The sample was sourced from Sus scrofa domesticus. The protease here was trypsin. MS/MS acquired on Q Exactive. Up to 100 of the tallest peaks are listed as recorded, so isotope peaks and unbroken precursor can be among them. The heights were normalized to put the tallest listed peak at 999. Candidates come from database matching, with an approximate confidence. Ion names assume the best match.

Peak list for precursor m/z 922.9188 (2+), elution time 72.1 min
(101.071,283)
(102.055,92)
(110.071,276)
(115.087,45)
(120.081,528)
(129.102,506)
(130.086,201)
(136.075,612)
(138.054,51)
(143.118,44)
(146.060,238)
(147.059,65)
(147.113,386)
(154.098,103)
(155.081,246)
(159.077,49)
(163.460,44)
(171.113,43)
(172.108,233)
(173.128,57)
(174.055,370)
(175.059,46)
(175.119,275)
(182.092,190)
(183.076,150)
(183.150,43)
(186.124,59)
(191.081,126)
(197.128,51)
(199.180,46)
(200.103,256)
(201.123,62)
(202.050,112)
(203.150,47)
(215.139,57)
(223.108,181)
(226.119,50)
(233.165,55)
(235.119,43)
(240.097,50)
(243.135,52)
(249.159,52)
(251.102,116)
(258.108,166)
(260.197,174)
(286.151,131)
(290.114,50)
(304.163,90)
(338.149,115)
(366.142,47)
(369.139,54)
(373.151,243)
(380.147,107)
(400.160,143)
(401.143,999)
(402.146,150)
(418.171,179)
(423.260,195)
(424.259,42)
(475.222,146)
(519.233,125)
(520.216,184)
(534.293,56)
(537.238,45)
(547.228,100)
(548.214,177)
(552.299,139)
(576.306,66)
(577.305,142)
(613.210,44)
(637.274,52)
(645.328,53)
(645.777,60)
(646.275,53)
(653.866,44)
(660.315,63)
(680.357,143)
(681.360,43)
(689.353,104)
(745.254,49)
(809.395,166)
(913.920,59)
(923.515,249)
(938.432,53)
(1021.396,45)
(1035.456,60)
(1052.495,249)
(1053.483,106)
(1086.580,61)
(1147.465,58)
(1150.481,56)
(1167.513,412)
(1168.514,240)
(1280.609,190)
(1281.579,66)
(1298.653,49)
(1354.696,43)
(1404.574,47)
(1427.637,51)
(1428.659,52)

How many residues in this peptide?
14 amino acid residues.

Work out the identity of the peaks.
147.11 [y1], 260.20 [y2], 423.26 [y3], 552.30 [y4], 680.36 [y5], 809.40 [y6], 938.43 [y7], 1052.50 [y8], 1167.51 [y9], 1280.61 [y10], 200.10 [b2], 418.17 [b3], 129.10 [y1-H2O], 130.09 [y1-NH3], 534.29 [y4-H2O], 1035.46 [y8-NH3], 1150.48 [y9-NH3], 182.09 [b2-H2O], 183.08 [b2-NH3], 400.16 [b3-H2O], 401.14 [b3-NH3], 547.23 [b4-H2O], 548.21 [b4-NH3], 660.32 [b5-H2O], 1147.47 [b9-H2O], 1404.57 [b11-H2O], 101.07 [a1], 172.11 [a2], 913.92 [precursor-H2O²⁺], 240.10 [int EQ-H2O], 258.11 [int EQ], 290.11 [int AW[Dioxidation]], 338.15 [int W[Dioxidation]F-CO], 366.14 [int W[Dioxidation]F], 102.06 [immonium E], 120.08 [immonium F], 136.08 [immonium Y], 402.15 [b3-NH3 iso1], 424.26 [y3 iso1], 681.36 [y5 iso1], 1168.51 [y9 iso1]

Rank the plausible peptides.
QAW[Dioxidation]FIDNEEQEYIK
Assignment confidence: fairly confident, 90%